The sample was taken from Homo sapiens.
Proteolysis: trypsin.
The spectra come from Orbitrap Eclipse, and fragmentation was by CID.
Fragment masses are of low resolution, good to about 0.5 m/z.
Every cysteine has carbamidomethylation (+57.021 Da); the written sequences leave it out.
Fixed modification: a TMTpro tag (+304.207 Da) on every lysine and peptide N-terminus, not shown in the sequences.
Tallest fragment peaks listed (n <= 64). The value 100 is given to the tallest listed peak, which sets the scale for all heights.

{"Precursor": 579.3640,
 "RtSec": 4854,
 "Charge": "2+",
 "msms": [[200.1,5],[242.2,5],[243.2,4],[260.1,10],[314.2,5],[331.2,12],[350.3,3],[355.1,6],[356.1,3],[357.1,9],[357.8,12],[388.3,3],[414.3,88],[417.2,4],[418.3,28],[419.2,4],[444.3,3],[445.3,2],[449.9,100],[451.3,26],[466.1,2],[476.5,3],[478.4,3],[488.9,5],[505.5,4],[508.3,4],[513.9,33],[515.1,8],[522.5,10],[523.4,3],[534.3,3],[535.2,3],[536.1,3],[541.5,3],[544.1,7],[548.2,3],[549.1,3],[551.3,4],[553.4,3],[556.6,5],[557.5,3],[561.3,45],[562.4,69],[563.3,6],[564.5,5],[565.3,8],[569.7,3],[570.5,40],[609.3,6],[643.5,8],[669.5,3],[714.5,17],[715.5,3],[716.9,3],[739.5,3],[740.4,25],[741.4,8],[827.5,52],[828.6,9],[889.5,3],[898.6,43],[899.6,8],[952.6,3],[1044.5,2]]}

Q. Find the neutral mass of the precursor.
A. 1156.713 Da. Working: subtract the proton mass 1.00728 from the m/z, then multiply by 2.

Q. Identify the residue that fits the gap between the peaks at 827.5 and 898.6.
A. The separation is 71.1, consistent with alanine (A) at residue mass 71.0.

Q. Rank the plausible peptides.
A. IPQAIAQL
Estimated probability: 99%
Could also be: n/a

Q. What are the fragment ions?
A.
y2-18: 242.2
y2: 260.1
y3-17: 314.2
y3: 331.2
b1: 418.3
b1 M+1: 419.2
y4: 444.3
prec-18^2+: 570.5
b4: 714.5
b4 M+1: 715.5
y7: 740.4
y7 M+1: 741.4
b5: 827.5
b5 M+1: 828.6
b6: 898.6
b6 M+1: 899.6

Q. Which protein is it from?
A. NADH dehydrogenase [ubiquinone] 1 alpha subcomplex subunit 9, mitochondrial (NDUFA9, Q16795), residues 148 to 155.

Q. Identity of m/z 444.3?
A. Assignment for m/z 444.3: y4, i.e. the last 4 residues (IAQL), charge 1+.

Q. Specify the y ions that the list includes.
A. y2, y3, y4 and y7.

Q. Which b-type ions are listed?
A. b1, b4, b5 and b6.